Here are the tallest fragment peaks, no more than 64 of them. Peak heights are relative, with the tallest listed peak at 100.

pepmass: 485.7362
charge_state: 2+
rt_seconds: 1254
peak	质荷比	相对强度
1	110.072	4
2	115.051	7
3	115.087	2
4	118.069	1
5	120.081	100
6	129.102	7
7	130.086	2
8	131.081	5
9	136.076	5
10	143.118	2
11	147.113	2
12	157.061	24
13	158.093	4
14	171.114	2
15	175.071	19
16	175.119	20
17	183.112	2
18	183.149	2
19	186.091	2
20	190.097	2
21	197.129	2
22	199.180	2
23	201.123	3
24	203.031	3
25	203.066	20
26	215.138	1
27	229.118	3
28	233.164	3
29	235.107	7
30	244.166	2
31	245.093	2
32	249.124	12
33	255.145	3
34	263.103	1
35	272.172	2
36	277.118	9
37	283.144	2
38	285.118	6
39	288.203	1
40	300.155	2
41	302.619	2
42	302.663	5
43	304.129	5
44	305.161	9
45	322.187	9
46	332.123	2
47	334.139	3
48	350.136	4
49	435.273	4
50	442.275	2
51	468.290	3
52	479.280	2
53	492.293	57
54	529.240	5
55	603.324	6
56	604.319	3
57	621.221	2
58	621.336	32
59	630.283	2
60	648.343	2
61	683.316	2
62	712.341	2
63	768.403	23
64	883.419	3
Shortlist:
1. SDFEGIFR	99%
Precursor mass error: +2.3 ppm
Bond coverage: 6 of 7
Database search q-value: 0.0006
Protein: Pyruvate, phosphate dikinase (LOC100840523, A0A0Q3J0Y5)
Protein positions: 674-681
Observed mass: 969.458 Da
Identified fragments:
- y1, 175.119
- y2, 322.187
- y3, 435.273
- y4, 492.293
- y5, 621.336
- y6, 768.403
- b2, 203.066
- b3, 350.136
- y1-NH3, 158.093
- y2-NH3, 305.161
- y5-H2O, 603.324
- b3-H2O, 332.123
- a2, 175.071
- internal-GI-CO, 143.118
- internal-GI, 171.114
- internal-DF-CO, 235.107
- internal-FE-CO, 249.124
- internal-DF, 263.103
- internal-FE, 277.118
- internal-EGI, 300.155
- internal-FEG, 334.139
- immonium F, 120.081

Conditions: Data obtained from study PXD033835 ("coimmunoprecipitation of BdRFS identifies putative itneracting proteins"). The origin of the sample is Brachypodium distachyon. Sample conditions: material: leaf; health: healthy; extract: co-immunoprecipitation eluate, in-gel trypsin digest. Cleavage enzyme: trypsin. MS instrument: Q Exactive HF | fragmentation: HCD.